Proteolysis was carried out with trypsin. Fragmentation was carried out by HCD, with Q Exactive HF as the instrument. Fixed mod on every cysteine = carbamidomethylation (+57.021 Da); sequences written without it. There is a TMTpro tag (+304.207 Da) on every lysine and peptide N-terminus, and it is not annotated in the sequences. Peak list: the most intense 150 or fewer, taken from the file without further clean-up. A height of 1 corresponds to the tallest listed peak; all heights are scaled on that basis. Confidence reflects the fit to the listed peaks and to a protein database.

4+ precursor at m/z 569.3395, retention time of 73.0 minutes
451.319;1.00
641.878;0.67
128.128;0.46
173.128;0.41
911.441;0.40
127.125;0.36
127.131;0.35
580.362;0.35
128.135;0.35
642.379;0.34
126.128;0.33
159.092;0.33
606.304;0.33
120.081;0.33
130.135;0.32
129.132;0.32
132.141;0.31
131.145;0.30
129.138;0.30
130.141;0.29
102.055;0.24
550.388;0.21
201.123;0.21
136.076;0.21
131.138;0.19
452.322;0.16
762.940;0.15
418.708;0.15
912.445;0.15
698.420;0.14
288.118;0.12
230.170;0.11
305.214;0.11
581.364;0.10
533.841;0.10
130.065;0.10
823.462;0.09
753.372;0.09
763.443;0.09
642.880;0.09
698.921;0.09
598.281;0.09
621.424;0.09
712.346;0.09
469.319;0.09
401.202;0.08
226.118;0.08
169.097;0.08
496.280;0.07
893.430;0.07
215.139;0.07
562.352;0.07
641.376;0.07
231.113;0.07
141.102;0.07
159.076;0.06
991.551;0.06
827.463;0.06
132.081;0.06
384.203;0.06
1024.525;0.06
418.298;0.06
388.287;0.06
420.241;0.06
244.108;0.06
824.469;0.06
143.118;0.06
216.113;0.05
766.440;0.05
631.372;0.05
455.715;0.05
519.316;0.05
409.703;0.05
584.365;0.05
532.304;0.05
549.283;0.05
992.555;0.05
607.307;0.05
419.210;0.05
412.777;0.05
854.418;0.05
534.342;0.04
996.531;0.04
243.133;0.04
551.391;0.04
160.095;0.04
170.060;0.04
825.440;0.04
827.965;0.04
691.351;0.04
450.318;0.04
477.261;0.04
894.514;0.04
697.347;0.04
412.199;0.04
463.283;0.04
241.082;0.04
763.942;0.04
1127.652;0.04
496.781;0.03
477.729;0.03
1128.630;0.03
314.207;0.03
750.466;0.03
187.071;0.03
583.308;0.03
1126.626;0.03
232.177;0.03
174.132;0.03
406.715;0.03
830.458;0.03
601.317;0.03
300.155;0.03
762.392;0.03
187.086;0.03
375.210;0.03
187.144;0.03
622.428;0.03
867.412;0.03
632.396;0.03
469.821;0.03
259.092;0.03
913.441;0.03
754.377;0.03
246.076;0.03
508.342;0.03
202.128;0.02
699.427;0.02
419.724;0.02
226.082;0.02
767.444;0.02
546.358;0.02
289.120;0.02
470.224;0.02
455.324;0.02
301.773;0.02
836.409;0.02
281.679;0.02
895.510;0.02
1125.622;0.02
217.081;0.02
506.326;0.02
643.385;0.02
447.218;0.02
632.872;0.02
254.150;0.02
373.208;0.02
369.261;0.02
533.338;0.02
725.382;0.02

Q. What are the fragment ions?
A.
imm. E	102.055
reporter ion	126.128
reporter ion	127.125
reporter ion	127.131
reporter ion	128.128
reporter ion	128.135
reporter ion	129.132
reporter ion	129.138
reporter ion	130.135
reporter ion	130.141
reporter ion	131.138
reporter ion	131.145
reporter ion	132.141
int EAV	300.155
cleaved tag	305.214
b1(2+)	369.261
b2(2+)	412.777
y1	451.319
y1+i	452.322
b3(2+)	469.319
b3(2+)+i	469.821
b4(2+)	533.841
b4(2+)+i	534.342
y2	550.388
y2+i	551.391
b5(2+)	584.365
y3	621.424
y3+i	622.428
b6-H2O(2+)	632.872
b6(2+)	641.878
b6(2+)+i	642.379
b6(2+)+2i	642.880
b6(2+)+3i	643.385
b7(2+)	698.420
b7(2+)+i	698.921
b7(2+)+2i	699.427
y4	750.466
b8(2+)	762.940
b8(2+)+i	763.443
b8(2+)+2i	763.942
b9(2+)	827.463
b9(2+)+i	827.965

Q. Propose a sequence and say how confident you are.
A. KSLETDLEEAVK
Posterior probability: 99%

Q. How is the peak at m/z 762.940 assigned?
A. m/z 762.940 is b8(2+): the first 8 residues (KSLETDLE), charge 2+.